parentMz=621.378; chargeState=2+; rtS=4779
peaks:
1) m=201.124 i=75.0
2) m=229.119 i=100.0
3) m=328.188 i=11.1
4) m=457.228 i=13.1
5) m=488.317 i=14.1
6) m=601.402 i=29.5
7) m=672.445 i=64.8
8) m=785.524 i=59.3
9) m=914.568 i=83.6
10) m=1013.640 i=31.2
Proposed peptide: DLVEIAITLVR
Posterior probability: 0.99
Close rivals: none in contention
Modifications: none; Bond coverage: 6 of 10; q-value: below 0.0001; From protein: ATP-dependent protease ATPase subunit HslU (hslU, Q57AH9); Order not fixed by the main ion series: D1-L2, T8-R11
Assignments: 201.12: a2, 229.12: b2, 328.19: b3, 457.23: b4, 488.32: y4, 601.40: y5, 672.45: y6, 785.52: y7, 914.57: y8, 1013.64: y9

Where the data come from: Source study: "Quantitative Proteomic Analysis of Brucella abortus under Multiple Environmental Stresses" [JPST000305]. Biological source: Brucella abortus. Sample details: strain: 104-M; material: cells. Proteolytic enzyme: trypsin. Acquisition was done on Q Exactive.